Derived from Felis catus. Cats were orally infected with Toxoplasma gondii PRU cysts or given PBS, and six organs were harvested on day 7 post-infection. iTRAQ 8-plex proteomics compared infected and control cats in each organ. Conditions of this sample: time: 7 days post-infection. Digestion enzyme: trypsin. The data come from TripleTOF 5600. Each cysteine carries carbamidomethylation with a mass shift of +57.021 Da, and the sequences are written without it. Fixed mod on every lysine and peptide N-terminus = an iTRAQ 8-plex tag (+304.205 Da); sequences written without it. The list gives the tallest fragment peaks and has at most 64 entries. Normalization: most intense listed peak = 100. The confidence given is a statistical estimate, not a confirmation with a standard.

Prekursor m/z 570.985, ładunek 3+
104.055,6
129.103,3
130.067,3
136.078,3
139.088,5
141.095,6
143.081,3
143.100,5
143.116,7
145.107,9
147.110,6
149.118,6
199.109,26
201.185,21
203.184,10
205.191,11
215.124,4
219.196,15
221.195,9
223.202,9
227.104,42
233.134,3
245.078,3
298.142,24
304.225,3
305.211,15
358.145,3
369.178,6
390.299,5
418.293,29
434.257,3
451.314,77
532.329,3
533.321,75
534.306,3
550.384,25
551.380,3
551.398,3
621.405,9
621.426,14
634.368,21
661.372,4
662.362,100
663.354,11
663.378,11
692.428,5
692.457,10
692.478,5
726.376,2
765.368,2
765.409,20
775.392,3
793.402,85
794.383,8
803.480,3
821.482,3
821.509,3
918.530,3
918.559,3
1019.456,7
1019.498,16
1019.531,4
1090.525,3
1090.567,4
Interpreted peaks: 451.314 [y1 +K], 550.384 [y2 +V], 621.426 [y3 +A], 692.457 [y4 +A], 821.509 [y5 +E], 918.559 [y6 +P], 418.293 [b1 +I], 533.321 [b2 +D], 662.362 [b3 +E], 793.402 [b4 +M], 1019.498 [b6 +PE], 1090.525 [b7 +A], 803.480 [y5-H2O], 775.392 [b4-H2O], 390.299 [a1], 634.368 [a3], 765.409 [a4], 143.081 [int(AA)], 245.078 [int(DE)], 369.178 [int(PEAA)], 104.055 [Imm-M], 305.211 [cleaved tag]
Best match: IDEMPEAAVK
Estimated probability: 0.99
Calculated monoisotopic mass: 1709.9483 Da
Backbone bonds with an ion: 9 of 9
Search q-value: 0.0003
Protein match: PWWP domain-containing protein (HDGF, A0ABI7X5Q9)
Neutral mass: 1709.933 Da
Stretches of unproven order: none